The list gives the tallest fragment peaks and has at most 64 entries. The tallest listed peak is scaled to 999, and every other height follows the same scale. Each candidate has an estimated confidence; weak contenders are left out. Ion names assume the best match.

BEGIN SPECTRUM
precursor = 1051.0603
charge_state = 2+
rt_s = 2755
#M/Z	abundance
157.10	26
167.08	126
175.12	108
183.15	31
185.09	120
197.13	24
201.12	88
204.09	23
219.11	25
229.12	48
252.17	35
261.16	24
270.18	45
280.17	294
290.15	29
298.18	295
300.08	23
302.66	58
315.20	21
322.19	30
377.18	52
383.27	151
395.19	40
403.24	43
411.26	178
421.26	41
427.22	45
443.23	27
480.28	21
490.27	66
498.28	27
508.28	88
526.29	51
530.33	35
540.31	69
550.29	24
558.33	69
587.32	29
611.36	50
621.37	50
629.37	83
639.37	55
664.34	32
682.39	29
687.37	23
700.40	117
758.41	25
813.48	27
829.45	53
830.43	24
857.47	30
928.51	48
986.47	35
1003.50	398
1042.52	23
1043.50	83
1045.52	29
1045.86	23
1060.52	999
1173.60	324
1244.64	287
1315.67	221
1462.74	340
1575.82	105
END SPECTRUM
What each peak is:
1060.52	y9+
1003.50	y8+
1462.74	y13+
1173.60	y10+
298.18	a3+
1244.64	y11+
1315.67	y12+
411.26	internal PSLI
167.08	internal PS-H2O
185.09	internal PS
175.12	y1+
1575.82	y14+
201.12	a2+
508.28	b5-H2O+
1043.50	y9-NH3+
629.37	internal PSLIFA
639.37	b6+
526.29	b5+
621.37	b6-H2O+
229.12	b2+
928.51	b9+
403.24	internal IFAA
421.26	y3+
395.19	b4-H2O+
986.47	y8-NH3+
664.34	y5+
322.19	y2+
857.47	b8+
290.15	internal FAA
157.10	internal PS-CO
219.11	internal FA
197.13	internal VP
261.16	internal IF
550.29	y4+
Suggested sequence: EVPSLIFAAIGPNQNEVFR
Confidence: 99%
PTMs: none | Elemental formula: C96H149N25O28 | Precursor mass error: +2.7 ppm | Cleavages seen: 13 of 18 | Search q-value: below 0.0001 | Protein: Microtubule actin cross linking factor 1 (EmuJ_000471500, A0A068Y5P3) | Organism: Echinococcus multilocularis | Order not shown by the fragments: E1-V2, P3-L5, P12-Q14

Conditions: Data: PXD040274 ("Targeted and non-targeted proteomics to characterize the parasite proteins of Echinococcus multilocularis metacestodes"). Derived from Echinococcus multilocularis. Proteolytic enzyme: trypsin. Precursor fragmentation: HCD.